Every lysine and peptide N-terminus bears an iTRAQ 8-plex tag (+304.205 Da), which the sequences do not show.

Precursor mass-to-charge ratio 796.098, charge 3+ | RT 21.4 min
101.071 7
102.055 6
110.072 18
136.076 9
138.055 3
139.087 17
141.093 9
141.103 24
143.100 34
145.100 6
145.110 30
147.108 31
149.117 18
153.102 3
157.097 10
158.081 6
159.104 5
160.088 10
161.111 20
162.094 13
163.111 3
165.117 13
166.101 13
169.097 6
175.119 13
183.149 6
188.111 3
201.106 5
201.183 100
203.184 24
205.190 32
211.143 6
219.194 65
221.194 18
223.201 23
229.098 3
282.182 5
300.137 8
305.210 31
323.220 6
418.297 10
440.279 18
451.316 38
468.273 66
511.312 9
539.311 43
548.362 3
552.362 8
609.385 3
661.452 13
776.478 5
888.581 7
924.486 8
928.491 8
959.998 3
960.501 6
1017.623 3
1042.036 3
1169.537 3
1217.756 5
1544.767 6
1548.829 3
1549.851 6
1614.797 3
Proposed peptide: YAPMASEDTVEARPLK (confident)
Formula: C91[13C]14H172N26[15N]2O32S
Calculated mass: 2385.2824 Da
Share of listed intensity explained: 30%
Cleavages seen: 8 of 15
Neutral mass: 2385.272 Da
Peak labels:
- 102.055: immonium E
- 136.076: immonium Y
- 300.137: internal APM
- 305.210: intact tag
- 440.279: a1
- 451.316: y1
- 468.273: b1
- 511.312: a2
- 539.311: b2
- 609.385: y8 2+
- 661.452: y3
- 888.581: y5
- 924.486: y14 2+
- 959.998: y15 2+
- 960.501: y15 2+ 13C
- 1017.623: y6
- 1169.537: b8
- 1217.756: y8
- 1548.829: y11

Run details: Sampled organism(s): Acanthochromis polyacanthus. Sample details: material: whole brain; time: juvenile, 5 weeks old; extract: protein, tryptic peptides, SCX fractionated; mixed channels: control and elevated CO2 (short-term, long-term, inter-generational) for sensitive and tolerant parental phenotypes. The proteins underwent trypsin digestion. Note that the instrument was Q Exactive HF.